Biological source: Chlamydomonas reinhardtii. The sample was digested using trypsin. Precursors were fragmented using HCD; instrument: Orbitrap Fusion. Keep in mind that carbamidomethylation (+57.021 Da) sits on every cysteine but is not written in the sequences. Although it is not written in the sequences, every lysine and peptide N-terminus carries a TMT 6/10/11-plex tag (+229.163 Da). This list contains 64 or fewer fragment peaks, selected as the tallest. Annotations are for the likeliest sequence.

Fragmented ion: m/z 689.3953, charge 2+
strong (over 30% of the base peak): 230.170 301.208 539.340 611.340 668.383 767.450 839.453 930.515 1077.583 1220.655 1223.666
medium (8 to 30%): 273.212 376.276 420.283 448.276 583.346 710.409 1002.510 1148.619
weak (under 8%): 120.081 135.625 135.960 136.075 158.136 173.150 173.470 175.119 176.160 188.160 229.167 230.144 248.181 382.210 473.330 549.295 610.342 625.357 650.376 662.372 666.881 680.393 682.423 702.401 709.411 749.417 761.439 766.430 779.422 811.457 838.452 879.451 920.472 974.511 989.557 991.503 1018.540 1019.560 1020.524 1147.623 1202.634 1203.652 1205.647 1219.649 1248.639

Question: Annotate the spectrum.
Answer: intact tag = 230.17; y6 = 1077.58; y3 = 668.38; b3 = 611.34; b5 = 839.45; b1 = 301.21; y5 = 930.52; y2 = 539.34; y4 = 767.45; b4 = 710.41; b2 = 448.28; y1 = 376.28; a1 = 273.21; a3 = 583.35; b6 = 1002.51; a2 = 420.28; precursor-H2O²⁺ = 680.39; a5 = 811.46; y3-H2O = 650.38; Imm-Y = 136.08; Imm-F = 120.08

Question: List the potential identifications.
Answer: AFYVEYK
Conf.: 0.99
Competing matches: none close

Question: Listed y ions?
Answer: y1, y2, y3, y4, y5 and y6.